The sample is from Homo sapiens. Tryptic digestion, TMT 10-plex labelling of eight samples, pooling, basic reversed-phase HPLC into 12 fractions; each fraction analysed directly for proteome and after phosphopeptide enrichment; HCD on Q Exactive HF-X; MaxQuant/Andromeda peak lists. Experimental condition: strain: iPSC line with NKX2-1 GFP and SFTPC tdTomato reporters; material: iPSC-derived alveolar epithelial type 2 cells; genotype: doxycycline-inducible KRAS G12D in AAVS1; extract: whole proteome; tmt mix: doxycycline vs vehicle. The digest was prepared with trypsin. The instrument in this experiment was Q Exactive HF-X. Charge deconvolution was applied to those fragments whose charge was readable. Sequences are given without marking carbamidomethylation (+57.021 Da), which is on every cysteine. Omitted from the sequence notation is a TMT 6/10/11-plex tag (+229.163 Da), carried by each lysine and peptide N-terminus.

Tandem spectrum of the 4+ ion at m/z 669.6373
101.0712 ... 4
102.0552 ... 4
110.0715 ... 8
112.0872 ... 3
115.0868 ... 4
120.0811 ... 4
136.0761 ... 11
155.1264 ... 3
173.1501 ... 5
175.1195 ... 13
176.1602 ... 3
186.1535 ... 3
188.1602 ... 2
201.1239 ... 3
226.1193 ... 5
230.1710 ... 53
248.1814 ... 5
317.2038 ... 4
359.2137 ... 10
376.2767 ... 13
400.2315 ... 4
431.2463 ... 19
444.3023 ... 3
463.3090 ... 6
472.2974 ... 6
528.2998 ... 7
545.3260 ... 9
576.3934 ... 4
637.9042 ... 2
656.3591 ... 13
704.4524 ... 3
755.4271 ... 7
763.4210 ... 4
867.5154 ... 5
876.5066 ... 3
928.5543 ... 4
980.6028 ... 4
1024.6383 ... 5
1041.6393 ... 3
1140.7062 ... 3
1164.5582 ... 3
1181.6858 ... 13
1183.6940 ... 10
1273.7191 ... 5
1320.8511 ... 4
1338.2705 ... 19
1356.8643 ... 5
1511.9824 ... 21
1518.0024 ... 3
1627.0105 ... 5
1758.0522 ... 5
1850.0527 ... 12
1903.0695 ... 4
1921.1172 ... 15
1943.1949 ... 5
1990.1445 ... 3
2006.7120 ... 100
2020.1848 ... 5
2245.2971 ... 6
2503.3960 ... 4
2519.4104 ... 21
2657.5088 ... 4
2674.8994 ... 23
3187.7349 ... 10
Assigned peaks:
- y(1) +R, 175.12
- y(4) +PAG, 400.23
- y(7) +GNK, 928.55
- y(8) +I, 1041.64
- y(10) +IK, 1511.98
- y(11) +D, 1627.01
- y(12) +M, 1758.05
- y(13) +Y, 1921.12
- y(14) +V, 2020.18
- y(16) +PQ, 2245.30
- b(1) +S, 317.20
- b(2) +N, 431.25
- b(3) +P, 528.30
- b(4) +Q, 656.36
- b(5) +V, 755.43
- b(8) +YMD, 1164.56
- prec^2, 1338.27
- internal PAG, 226.12
- immonium Q, 101.07
- immonium R-17, 112.09
- immonium Y, 136.08
- cleaved tag, 230.17
Candidate peptides: {"SNPQVYMDIKIGNKPAGR": 0.99}
PTMs: only the fixed ones | Molecular formula: C110[13C]12H202N29[15N]3O32S | Precursor mass error: +0.1 ppm | Intensity explained: 39% | Backbone bonds with an ion: 12 of 17 | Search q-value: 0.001 | Precursor neutral mass: 2674.520 Da | Order not shown by the fragments: I9-K10, G12-K14, P15-G17